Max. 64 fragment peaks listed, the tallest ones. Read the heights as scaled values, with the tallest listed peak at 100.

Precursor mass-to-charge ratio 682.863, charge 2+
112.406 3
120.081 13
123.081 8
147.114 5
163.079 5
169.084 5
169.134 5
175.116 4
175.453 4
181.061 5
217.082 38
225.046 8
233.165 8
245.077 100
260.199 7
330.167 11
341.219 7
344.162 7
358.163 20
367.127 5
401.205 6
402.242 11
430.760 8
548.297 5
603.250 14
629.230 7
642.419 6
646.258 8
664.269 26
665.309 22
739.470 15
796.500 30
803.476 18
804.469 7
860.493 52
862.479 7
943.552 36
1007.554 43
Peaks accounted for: y1+ 147.114, y2+ 260.199, y7+ 803.476, y7++ 402.242, y8+ 860.493, y8++ 430.760, y9+ 1007.554, b2+ 245.077, b3+ 358.163, y6-CH4SO+ 642.419, y8-CH4SO+ 796.500, a2+ 217.082, a3+ 330.167, immonium F 120.081
Best candidate: DEIFGPVM(ox)SILK (near certain, 99%)
PTMs: oxidation on M8 | Intensity explained: 61% | Measured neutral mass: 1363.711 Da | Stretches of unproven order: D1-E2, P6-I10

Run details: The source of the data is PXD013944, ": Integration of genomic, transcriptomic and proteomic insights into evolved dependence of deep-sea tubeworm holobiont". Metaproteomic profiling of the symbiont-bearing trophosome of a methane-seep tubeworm, integrated with symbiont genome and holobiont transcriptome data, to study host-symbiont interdependence. Trophosome tissue from three individuals served as replicates; there are no experimental treatment groups. Recorded for this sample: organism: Paraescarpia echinospica with endosymbiont; material: trophosome; setting: deep-sea cold seep. The digesting enzyme was trypsin. The instrument used was LTQ Orbitrap.